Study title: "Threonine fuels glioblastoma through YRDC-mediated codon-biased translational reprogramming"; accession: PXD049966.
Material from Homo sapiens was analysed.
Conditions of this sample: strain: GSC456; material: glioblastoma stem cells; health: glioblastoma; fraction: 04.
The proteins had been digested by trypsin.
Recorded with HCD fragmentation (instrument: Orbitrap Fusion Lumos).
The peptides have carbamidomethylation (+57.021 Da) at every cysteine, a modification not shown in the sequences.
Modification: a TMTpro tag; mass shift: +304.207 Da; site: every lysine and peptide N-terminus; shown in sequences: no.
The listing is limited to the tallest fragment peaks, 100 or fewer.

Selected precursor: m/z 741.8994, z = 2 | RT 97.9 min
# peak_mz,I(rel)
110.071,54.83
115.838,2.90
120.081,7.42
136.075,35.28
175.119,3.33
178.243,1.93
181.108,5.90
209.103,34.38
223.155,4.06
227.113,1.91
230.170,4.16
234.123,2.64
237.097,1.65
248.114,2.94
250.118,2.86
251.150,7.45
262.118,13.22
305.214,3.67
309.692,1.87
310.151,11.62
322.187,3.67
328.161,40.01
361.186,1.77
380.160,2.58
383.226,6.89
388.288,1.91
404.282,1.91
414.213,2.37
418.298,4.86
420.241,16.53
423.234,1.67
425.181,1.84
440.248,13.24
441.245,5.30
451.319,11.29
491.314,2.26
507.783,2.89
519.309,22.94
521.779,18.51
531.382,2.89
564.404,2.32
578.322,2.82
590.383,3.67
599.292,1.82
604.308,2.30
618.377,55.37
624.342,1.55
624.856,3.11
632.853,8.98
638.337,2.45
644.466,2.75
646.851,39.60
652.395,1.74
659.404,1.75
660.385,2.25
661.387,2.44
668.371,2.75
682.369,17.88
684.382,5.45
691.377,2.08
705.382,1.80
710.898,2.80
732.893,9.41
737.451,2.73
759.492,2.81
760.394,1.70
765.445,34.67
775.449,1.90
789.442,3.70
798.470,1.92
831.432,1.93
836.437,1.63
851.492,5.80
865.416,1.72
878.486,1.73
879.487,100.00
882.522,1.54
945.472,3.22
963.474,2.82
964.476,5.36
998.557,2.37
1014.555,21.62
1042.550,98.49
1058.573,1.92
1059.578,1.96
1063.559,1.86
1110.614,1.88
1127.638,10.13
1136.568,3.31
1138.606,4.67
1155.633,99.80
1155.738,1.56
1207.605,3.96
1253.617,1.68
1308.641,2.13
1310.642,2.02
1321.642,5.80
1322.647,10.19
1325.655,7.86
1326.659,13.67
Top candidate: DVVFNYLHAT
Confidence: 99%
Also possible: none in contention
Mods: only the fixed ones
Molecular formula: C63[13C]7H104N14[15N]2O19
Theoretical neutral mass: 1481.7839 Da
Mass error: +0.2 ppm
Protein: Cytochrome b-c1 complex subunit 1, mitochondrial (UQCRC1, P31930)
Location: 181-190
Observed mass: 1481.784 Da
Specificity: one end was not made by the enzyme
Residues whose order the peaks leave open: none
Peak annotations: 110.071 -> H immonium; 120.081 -> F immonium; 136.075 -> Y immonium; 181.108 -> int. HA-CO; 209.103 -> int. HA; 223.155 -> int. LH-CO; 234.123 -> int. FN-CO; 251.150 -> int. LH; 262.118 -> int. FN; 305.214 -> cleaved tag; 310.151 -> y3-H2O; 322.187 -> int. LHA; 328.161 -> y3; 361.186 -> int. VFN; 414.213 -> int. YLH; 420.241 -> b1; 423.234 -> y4-H2O; 425.181 -> int. FNY; 441.245 -> y4; 491.314 -> a2; 519.309 -> b2; 590.383 -> a3; 604.308 -> y5; 618.377 -> b3; 638.337 -> b8-NH3^2; 646.851 -> b8^2; 682.369 -> b9^2; 732.893 -> prec-H2O^2; 737.451 -> a4; 765.445 -> b4; 851.492 -> a5; 865.416 -> y7; 879.487 -> b5; 1014.555 -> a6; 1042.550 -> b6; 1063.559 -> y9; 1127.638 -> a7; 1138.606 -> b7-NH3; 1155.633 -> b7